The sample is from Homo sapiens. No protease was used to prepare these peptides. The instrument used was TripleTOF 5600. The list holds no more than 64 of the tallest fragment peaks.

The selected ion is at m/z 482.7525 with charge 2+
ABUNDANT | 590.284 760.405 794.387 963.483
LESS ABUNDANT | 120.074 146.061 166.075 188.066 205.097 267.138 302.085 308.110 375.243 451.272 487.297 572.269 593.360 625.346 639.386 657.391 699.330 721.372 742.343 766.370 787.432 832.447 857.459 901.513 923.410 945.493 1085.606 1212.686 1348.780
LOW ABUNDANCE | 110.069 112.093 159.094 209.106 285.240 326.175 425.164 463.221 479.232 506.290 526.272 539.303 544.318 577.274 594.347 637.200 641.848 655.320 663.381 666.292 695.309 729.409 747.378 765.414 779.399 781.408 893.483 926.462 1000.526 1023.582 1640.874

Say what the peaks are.
205.097 [y1 +W]; 308.110 [y2 +C]; 666.292 [y6]; 794.387 [y7 +K]; 544.318 [b6]; 657.391 [b7 +I]; 760.405 [b8 +C]; 639.386 [b7-H2O]; 159.094 [W immonium]

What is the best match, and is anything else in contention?
AVKTGSICW
Match probability: 0.99